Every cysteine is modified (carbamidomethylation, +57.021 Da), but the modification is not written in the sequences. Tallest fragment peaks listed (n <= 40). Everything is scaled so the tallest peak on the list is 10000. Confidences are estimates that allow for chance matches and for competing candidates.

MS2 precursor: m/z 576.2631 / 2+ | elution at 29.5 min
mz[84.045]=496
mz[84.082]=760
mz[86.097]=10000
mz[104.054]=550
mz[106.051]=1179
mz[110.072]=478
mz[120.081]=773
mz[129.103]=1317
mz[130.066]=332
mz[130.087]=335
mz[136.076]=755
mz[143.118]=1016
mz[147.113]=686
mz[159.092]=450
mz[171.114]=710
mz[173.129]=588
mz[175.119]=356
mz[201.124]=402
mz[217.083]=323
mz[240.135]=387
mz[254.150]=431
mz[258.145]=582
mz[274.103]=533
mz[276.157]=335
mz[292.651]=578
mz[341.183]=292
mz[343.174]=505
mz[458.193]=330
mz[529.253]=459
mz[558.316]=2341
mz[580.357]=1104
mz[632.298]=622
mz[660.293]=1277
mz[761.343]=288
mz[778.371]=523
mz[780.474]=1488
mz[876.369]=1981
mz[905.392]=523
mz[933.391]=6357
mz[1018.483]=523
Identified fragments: 106.051 -> y1 | 276.157 -> y3 | 343.174 -> b3 | 529.253 -> b4 | 660.293 -> b5 | 761.343 -> b6 | 876.369 -> b7 | 933.391 -> b8 | 201.124 -> y2-H2O | 258.145 -> y3-H2O | 458.193 -> b8-H2O++ | 632.298 -> a5 | 905.392 -> a8 | 143.118 -> internal-GI-CO | 171.114 -> internal-GI | 217.083 -> internal-TD | 274.103 -> internal-TDG | 86.097 -> immonium L/I | 104.054 -> immonium M | 159.092 -> immonium W
Suggested sequence: ARDWMTDGIS
Estimated confidence: 99%
Could also be: none
Modified residues: none
Elemental formula: C48H74N14O17S
Monoisotopic mass: 1150.5077 Da
Error: +3.4 ppm
Backbone bonds with an ion: 7 of 9
Protein match: Apolipoprotein C-III (APOC3, A0A452S109)
Neutral mass: 1150.512 Da
Specificity: one end was not made by the enzyme
Stretches of unproven order: A1-D3

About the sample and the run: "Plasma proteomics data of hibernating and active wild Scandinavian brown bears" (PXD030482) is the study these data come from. Species: Ursus arctos arctos. Conditions of this sample: material: blood plasma (EDTA); extract: 50K MWCO filter permeate. The protein sample was treated with trypsin for digestion. Instrument and fragmentation method: Q Exactive HF, HCD.